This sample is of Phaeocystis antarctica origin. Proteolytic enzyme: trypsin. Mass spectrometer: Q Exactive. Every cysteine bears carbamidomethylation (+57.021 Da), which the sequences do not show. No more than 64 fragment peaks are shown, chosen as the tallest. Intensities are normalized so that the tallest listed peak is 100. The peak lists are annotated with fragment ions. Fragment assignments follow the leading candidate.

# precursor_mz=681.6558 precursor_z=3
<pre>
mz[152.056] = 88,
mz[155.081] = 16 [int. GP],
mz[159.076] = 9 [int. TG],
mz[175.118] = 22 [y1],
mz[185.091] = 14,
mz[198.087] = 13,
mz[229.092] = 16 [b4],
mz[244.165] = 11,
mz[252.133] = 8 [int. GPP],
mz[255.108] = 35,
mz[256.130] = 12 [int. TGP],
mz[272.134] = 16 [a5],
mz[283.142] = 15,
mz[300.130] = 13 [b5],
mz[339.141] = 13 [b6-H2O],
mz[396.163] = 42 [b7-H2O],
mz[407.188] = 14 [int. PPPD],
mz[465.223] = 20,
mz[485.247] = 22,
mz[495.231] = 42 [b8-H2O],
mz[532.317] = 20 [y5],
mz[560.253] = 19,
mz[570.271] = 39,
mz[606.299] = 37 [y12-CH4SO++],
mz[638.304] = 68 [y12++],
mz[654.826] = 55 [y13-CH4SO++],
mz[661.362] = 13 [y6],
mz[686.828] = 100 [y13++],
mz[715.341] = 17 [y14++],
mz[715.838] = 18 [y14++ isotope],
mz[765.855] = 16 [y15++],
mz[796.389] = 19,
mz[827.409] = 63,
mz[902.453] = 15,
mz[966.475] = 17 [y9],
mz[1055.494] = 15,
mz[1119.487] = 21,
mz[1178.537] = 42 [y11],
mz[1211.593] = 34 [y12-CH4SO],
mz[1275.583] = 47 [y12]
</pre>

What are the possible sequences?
{"GGGGAGGVTGPPPDGM[+15.9949]TEGTAKR": "99%"}

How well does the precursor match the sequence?
-1.5 ppm, based on a calculated m/z of 681.6568.